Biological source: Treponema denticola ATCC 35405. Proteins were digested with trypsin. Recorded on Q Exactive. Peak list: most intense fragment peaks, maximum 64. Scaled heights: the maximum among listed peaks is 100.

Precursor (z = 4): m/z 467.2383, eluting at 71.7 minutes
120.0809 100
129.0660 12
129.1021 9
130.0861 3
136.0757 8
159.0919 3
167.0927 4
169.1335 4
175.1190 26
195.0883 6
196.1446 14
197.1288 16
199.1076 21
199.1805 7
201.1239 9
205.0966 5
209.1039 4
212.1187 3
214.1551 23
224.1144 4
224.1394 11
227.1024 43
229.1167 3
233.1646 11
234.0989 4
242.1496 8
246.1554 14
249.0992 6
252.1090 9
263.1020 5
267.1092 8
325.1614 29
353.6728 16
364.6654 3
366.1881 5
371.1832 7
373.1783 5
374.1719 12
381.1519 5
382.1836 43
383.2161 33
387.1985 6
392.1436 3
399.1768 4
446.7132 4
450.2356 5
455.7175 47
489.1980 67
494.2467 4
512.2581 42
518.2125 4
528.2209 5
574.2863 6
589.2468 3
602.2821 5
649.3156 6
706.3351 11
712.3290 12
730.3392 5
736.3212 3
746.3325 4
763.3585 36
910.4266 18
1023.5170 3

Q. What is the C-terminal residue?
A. Residue: arginine (R).

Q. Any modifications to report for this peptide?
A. No modification to report.

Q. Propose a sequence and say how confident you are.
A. QIPEFDIIFGGHEHAR
Posterior probability: 99%
Lower-ranked matches: none found

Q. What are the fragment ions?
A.
immonium F: 120.0809
int(GH-CO): 167.0927
y_1: 175.1190
int(GH): 195.0883
int(PE-CO): 199.1076
int(DI-CO): 201.1239
int(FG): 205.0966
int(HA): 209.1039
a_2: 214.1551
b_2-H2O: 224.1394
int(PE): 227.1024
int(DI): 229.1167
b_2: 242.1496
y_2: 246.1554
int(HE-H2O): 249.0992
int(GGH): 252.1090
int(FD): 263.1020
int(HE): 267.1092
y_5++: 325.1614
y_6++: 353.6728
y_3-NH3: 366.1881
y_7-H2O++: 373.1783
int(PEF): 374.1719
int(GGHE): 381.1519
y_7++: 382.1836
y_3: 383.2161
int(EFD): 392.1436
int(FGGH): 399.1768
y_8-H2O++: 446.7132
b_4-H2O: 450.2356
y_8++: 455.7175
int(PEFD): 489.1980
y_4-H2O: 494.2467
y_4: 512.2581
int(PEFDI): 602.2821
y_5: 649.3156
y_6: 706.3351
b_6-H2O: 712.3290
b_6: 730.3392
y_7-NH3: 746.3325
y_7: 763.3585
y_8: 910.4266
y_9: 1023.5170

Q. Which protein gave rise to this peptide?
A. Phosphatase/nucleotidase (TDE_0870, Q73PC9), residues 272 to 287.

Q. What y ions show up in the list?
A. y1, y2, y3, y4, y5, y6, y7, y8 and y9.